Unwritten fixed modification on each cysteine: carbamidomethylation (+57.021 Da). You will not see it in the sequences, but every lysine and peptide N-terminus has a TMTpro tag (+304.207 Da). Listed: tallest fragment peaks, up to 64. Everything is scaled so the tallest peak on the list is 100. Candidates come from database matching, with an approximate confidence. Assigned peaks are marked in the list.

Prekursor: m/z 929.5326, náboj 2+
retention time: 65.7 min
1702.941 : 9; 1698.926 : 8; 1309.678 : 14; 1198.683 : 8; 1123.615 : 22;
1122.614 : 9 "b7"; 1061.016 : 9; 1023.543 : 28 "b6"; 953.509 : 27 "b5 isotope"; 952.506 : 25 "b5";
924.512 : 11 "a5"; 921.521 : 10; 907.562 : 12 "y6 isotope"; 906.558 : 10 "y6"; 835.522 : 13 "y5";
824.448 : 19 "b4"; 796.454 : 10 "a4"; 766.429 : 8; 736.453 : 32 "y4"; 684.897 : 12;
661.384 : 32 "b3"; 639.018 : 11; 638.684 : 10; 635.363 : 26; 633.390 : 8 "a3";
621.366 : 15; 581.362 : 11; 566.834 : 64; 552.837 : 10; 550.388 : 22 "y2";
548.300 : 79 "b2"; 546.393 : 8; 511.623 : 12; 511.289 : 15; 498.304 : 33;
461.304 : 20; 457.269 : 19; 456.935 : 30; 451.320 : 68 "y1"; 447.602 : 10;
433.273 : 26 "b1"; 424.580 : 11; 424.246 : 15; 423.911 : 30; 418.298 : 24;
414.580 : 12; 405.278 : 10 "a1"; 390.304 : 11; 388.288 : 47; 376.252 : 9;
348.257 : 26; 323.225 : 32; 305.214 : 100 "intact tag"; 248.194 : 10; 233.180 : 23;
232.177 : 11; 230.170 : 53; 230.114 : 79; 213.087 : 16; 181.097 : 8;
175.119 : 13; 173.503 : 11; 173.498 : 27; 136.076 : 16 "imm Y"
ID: QDIYQAVGEVK (firm)
Molecular formula: C71[13C]14H138N16[15N]4O25; Calculated mass: 1857.0493 Da; Precursor error: +0.7 ppm; Explained intensity: 39%; Backbone bonds with an ion: 9 of 10; Protein match: Potassium voltage-gated channel subfamily B member 2 (Kcnb2, Q63099); Precursor neutral mass: 1857.051 Da; Order not fixed by the main ion series: G8-E9

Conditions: Sample: Rattus norvegicus. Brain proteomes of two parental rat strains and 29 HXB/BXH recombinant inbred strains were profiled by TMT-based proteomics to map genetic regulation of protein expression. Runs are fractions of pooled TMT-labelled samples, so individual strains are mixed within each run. The sample: material: whole brain. Enzymatic digestion was performed using trypsin. Fragmentation: HCD; instrument: Orbitrap Fusion.